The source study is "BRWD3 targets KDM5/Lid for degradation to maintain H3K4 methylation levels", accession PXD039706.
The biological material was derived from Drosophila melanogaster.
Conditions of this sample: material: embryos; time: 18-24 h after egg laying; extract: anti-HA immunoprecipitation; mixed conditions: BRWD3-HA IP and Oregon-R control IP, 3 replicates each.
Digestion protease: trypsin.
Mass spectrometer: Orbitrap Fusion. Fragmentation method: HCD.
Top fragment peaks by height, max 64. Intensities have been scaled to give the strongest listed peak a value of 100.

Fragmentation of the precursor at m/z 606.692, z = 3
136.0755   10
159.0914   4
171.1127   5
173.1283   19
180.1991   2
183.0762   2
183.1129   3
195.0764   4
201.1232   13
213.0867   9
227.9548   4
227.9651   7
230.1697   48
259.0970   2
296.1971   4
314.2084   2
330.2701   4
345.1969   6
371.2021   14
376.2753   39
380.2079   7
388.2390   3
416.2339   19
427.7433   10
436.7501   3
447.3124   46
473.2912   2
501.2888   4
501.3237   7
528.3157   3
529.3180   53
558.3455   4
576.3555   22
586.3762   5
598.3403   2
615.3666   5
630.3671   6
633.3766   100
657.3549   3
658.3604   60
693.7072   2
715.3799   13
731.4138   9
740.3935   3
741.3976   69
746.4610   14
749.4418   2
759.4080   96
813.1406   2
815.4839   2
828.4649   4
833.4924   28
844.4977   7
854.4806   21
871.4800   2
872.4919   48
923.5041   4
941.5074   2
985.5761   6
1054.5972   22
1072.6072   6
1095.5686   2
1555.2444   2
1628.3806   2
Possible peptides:
1) [+229.1629]-DAIETLLSLGEAK[+229.1629] (99%)
Calculated mass: 1817.0552 Da; Matched intensity: 85%; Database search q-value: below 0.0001; From protein: Signal recognition particle subunit SRP72 (Srp72, Q5BHY9); Residues: 385-397; Taxon: Drosophila melanogaster; Stretches of unproven order: none
Ions assigned: 633.38 [y4] | 759.41 [b5] | 741.40 [b5-H2O] | 658.36 [b4] | 529.32 [b3] | 230.17 [intact tag] | 872.49 [b6] | 447.31 [y2] | 376.28 [y1] | 833.49 [y6] | 576.36 [y3] | 1054.60 [b8-H2O] | 854.48 [b6-H2O] | 173.13 [int. LS-CO] | 416.23 [b2] | 746.46 [y5] | 201.12 [int. LS] | 731.41 [a5] | 501.32 [a3] | 844.50 [a6] | 985.58 [b7] | 630.37 [a4] | 345.20 [b1] | 1072.61 [b8] | 615.37 [y4-H2O] | 171.11 [int. LG] | 296.20 [int. LLS-H2O] | 558.35 [y3-H2O] | 388.24 [a2] | 183.11 [int. LS-H2O] | 314.21 [int. LLS] | 815.48 [y6-H2O]